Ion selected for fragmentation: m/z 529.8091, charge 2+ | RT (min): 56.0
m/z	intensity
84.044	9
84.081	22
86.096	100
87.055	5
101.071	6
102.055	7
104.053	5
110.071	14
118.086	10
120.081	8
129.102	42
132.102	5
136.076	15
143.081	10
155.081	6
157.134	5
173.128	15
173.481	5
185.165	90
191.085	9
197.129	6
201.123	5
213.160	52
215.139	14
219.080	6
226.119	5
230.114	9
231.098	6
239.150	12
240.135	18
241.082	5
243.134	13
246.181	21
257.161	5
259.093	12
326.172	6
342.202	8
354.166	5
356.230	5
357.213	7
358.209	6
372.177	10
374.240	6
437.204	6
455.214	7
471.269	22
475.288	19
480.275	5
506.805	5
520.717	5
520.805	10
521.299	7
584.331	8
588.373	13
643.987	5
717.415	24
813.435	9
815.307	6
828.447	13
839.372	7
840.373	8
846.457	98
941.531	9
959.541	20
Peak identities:
* 118.09 = y1
* 246.18 = y2
* 374.24 = y3
* 475.29 = y4
* 588.37 = y5
* 717.42 = y6
* 846.46 = y7
* 959.54 = y8
* 480.28 = y8++
* 213.16 = b2
* 342.20 = b3
* 584.33 = b5
* 813.44 = b7
* 941.53 = b8
* 471.27 = b8++
* 356.23 = y3-H2O
* 357.21 = y3-NH3
* 828.45 = y7-H2O
* 185.17 = a2
* 520.81 = prec-H2O++
* 521.30 = prec-NH3++
* 197.13 = internal LT-H2O
* 215.14 = internal LT
* 230.11 = internal TQ
* 231.10 = internal EE-CO
* 241.08 = internal EE-H2O
* 243.13 = internal LE
* 257.16 = internal QK
* 259.09 = internal EE
* 354.17 = internal LEE-H2O
* 358.21 = internal TQK
* 372.18 = internal LEE
* 84.04 = E-H2O immonium
* 84.08 = K-NH3 immonium
* 86.10 = L/I immonium
* 101.07 = Q immonium
* 102.06 = E immonium
Possible peptides: {"VLEELTQKV": 0.99}
Modifications: none; Theoretical neutral mass: 1057.6019 Da; Share of listed intensity explained: 74%; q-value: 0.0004; From protein: Tyrosine-protein phosphatase non-receptor type 14 (PTPN14, Q15678); Location: 178-186; Protein's organism: Homo sapiens; Order not fixed by the main ion series: none

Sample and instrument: The analysed material came from Homo sapiens. The sample: run type: fraction series; strain: SK-N-MC expressing HLA-A*02:01; material: cells; health: Ewing sarcoma; treatment: interferon gamma; dose: 100 IU/mL; time: 24 h; extract: HLA class I peptides (bb7.2 immunoprecipitation); fraction: 7. No protease was used to prepare these peptides. The instrument was Orbitrap Fusion, and the fragmentation method was HCD.